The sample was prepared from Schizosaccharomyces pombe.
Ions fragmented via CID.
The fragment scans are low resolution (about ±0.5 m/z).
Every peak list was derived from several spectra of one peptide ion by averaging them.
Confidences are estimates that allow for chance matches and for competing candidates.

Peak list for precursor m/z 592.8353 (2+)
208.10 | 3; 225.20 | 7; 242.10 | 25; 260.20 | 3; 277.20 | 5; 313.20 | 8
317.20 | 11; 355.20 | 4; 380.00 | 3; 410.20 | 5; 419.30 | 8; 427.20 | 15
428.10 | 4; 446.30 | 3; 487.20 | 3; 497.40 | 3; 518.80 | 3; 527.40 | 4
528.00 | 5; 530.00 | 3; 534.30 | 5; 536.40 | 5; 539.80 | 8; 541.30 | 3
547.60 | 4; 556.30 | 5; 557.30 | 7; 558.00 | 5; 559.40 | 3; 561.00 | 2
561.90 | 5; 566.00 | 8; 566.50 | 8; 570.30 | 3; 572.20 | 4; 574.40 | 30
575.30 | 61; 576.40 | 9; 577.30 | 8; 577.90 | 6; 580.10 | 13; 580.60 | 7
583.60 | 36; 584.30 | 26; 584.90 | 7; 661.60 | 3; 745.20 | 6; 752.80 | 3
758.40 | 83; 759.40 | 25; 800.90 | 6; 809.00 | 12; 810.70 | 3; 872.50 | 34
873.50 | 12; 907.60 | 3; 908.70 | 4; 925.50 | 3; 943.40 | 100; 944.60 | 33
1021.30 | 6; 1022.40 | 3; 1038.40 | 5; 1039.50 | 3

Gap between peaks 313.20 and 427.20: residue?
Observed 114.00, residue mass 114.04, matched to asparagine (N).

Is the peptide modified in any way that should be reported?
No modifications to list.

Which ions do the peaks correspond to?
225.20 [b2-NH3] | 242.10 [b2] | 260.20 [y2] | 313.20 [b3] | 355.20 [y3-H2O] | 410.20 [b4-NH3] | 427.20 [b4] | 428.10 [b4 13C] | 487.20 [y4] | 556.30 [y5-H2O] | 557.30 [y5-NH3] | 574.40 [y5] | 583.60 [precursor-H2O(2+)] | 758.40 [y7] | 759.40 [y7 13C] | 872.50 [y8] | 873.50 [y8 13C] | 943.40 [y9] | 944.60 [y9 13C]

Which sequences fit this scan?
{"LQANPSSNILK": "99%"}

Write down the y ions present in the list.
y2, y4, y5, y7, y8 and y9.

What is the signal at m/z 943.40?
The m/z 943.40 peak is y9, meaning the last 9 residues (ANPSSNILK), charge 1+.

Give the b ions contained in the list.
b2, b3 and b4.